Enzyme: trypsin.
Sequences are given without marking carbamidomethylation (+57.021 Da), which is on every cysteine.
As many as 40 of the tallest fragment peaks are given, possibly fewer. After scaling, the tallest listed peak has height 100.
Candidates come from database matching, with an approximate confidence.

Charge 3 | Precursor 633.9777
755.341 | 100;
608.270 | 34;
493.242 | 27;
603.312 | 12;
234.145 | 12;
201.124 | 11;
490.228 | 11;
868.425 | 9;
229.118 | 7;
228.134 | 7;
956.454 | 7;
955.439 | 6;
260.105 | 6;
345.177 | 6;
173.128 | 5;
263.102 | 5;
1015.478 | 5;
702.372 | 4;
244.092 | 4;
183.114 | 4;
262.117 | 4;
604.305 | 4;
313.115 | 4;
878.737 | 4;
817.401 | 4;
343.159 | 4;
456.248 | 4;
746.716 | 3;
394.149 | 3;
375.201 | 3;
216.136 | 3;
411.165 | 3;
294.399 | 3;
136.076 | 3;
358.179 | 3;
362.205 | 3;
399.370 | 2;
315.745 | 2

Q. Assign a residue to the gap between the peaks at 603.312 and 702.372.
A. The gap is 99.060, which matches valine (V), residue mass 99.068.

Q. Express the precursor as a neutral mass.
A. 1898.911 Da = 3 × (m/z − 1.00728).

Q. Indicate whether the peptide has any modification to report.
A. Negative.

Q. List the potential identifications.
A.
1. LDLNFVDQSIFDMQSK (firm)

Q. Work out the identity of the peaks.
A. {"234.145": "y2", "362.205": "y3", "493.242": "y4", "608.270": "y5", "755.341": "y6", "868.425": "y7", "955.439": "y8", "229.118": "b2", "456.248": "b4", "603.312": "b5", "702.372": "b6", "817.401": "b7", "216.136": "y2-H2O", "345.177": "y3-NH3", "1015.478": "b9-NH3", "201.124": "a2", "228.134": "internal LN", "244.092": "internal DQ", "260.105": "internal MQ", "262.117": "internal NF", "263.102": "internal FD", "343.159": "internal DLN", "375.201": "internal LNF", "490.228": "internal DLNF"}

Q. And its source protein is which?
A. Glutaminase GtaA (SMACR_06286, A0A8S8ZZ04), residues 580 to 595.

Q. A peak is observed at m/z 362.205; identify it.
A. The ion at m/z 362.205 is y3, corresponding to the last 3 residues (QSK), charge 1+.

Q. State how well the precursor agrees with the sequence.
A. Theoretical m/z = 633.9767, thus error = +1.5 ppm.

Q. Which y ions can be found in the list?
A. y2, y3, y4, y5, y6, y7 and y8.